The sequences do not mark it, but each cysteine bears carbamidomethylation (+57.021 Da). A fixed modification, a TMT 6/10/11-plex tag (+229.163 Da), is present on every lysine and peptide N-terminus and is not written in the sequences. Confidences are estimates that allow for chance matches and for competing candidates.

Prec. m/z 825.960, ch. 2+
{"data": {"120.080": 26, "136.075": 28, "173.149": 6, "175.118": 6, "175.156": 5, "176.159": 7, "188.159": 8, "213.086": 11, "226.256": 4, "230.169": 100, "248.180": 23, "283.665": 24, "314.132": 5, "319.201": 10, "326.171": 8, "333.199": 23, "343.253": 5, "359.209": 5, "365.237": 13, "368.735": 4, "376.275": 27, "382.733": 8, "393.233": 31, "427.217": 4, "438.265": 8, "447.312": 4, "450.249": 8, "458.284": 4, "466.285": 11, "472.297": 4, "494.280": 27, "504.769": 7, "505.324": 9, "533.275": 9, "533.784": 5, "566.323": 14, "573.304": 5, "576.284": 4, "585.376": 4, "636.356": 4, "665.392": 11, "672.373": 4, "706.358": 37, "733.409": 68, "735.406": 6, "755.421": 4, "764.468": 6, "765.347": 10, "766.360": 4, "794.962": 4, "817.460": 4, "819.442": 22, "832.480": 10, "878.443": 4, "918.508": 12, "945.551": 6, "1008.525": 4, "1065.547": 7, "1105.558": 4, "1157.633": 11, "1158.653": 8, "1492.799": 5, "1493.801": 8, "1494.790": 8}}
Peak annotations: 376.275: y1 +K; 636.356: y3 +ME; 733.409: y4 +P; 832.480: y5 +V; 945.551: y6 +I; 1157.633: y8 +PD; 393.233: b1 +Y; 494.280: b2 +T; 706.358: b4 +PD; 819.442: b5 +I; 918.508: b6 +V; 365.237: a1; 466.285: a2; 213.086: int PD; 314.132: int TPD; 326.171: int PDI; 427.217: int TPDI; 136.075: imm. Y; 230.169: cleaved tag
Putative peptide: YTPDIVPMEK
Match confidence: 99%
Formula: C70[13C]8H125N13[15N]2O21S
Matched intensity: 56%
Bond coverage: 7 of 9
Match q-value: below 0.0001

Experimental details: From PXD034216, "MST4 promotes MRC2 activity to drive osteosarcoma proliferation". Sample source (organism): Homo sapiens. Experimental condition: strain: SaOS-2; material: osteosarcoma cells; tmt mix: MST4 overexpression and empty vector control, three replicates each. The enzyme used for digestion was trypsin. Acquired on Orbitrap Fusion with HCD.